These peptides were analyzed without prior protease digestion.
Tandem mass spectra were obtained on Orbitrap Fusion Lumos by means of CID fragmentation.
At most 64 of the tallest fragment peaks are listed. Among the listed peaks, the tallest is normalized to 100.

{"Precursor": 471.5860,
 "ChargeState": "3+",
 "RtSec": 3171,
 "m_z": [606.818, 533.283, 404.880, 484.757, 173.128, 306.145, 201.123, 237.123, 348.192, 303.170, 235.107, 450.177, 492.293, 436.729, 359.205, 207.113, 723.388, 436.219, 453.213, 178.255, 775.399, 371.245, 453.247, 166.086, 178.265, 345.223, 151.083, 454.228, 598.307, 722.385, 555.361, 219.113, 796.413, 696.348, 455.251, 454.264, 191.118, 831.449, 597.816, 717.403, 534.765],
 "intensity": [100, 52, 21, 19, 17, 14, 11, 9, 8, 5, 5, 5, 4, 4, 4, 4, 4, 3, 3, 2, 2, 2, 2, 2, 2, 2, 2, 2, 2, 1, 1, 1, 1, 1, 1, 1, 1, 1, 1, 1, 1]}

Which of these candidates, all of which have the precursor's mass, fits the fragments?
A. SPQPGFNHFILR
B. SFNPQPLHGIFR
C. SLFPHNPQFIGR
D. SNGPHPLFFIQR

Answer: C
In terms of matched b and y ions, the counts are 0 for A, 2 for B, 12 for C and 0 for D.

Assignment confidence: 99%
Peak labels:
y10++: 606.818
y9++: 533.283
y10+++: 404.880
y8++: 484.757
a2+: 173.128
b2+: 201.123
b3+: 348.192
y4+: 492.293
y6++: 359.205
y3+: 345.223
y10-NH3++: 598.307
b6+: 696.348
y7+: 831.449
y6+: 717.403
b9++: 534.765